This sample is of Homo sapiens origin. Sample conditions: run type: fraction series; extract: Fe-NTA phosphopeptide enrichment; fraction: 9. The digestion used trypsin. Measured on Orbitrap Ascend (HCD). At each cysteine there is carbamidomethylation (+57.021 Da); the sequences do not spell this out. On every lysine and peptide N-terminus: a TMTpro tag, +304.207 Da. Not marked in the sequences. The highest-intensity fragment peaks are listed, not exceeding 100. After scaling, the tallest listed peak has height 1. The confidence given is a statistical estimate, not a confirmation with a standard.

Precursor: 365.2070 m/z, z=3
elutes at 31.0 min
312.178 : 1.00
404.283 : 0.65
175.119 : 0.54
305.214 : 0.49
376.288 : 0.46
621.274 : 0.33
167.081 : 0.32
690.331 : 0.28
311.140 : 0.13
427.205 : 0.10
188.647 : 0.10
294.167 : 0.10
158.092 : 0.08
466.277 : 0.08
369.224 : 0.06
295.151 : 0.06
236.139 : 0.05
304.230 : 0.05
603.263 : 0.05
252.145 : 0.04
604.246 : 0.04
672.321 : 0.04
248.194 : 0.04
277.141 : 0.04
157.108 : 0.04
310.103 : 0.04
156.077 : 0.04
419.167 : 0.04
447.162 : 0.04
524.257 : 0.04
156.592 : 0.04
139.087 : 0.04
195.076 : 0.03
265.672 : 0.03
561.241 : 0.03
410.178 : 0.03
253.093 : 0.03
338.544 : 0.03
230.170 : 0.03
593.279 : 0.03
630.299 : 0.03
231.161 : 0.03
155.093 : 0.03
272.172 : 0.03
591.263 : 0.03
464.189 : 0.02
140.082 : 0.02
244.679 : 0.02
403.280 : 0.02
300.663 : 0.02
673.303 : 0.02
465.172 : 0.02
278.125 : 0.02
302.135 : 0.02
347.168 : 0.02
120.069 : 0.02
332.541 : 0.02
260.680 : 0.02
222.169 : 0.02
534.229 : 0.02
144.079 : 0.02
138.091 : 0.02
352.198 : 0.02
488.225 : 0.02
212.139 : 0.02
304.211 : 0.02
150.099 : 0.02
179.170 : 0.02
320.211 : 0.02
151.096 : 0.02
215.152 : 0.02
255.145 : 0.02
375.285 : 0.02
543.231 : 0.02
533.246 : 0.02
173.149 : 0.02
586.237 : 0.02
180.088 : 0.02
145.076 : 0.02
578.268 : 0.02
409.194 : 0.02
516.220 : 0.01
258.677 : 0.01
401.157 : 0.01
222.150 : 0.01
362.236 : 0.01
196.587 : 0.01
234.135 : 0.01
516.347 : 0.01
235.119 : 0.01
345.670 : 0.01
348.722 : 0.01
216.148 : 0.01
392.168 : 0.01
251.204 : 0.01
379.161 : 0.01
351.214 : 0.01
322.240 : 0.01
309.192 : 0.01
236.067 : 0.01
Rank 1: VPS(-h2o)PDHR
Confidence: high, 90%
PTMs: dehydration on S3; Molecular formula: C42[13C]7H77N13[15N]2O13; Monoisotopic mass: 1092.6001 Da; Matched intensity: 66%; Cleavages seen: 6 of 6; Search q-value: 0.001; Species: Homo sapiens; Precursor neutral mass: 1092.599 Da
Fragment assignments: y2+ (312.178); b1+ (404.283); y1+ (175.119); whole tag (305.214); a1+ (376.288); int PS(-h2o) (167.081); y6+ (690.331); y3+ (427.205); y2-H2O+ (294.167); y1-NH3+ (158.092); y2-NH3+ (295.151); y6-H2O+ (672.321); y1-H2O+ (157.108); int S(-h2o)PDH (419.167); y4+ (524.257); y2++ (156.592); int PS(-h2o)-CO (139.087); y3-NH3+ (410.178); int DH (253.093); y5+ (593.279); y6-NH3+ (673.303); y3-H2O+ (409.194); int PS(-h2o)PDH (516.220); y6++ (345.670); int PS(-h2o)PD (379.161)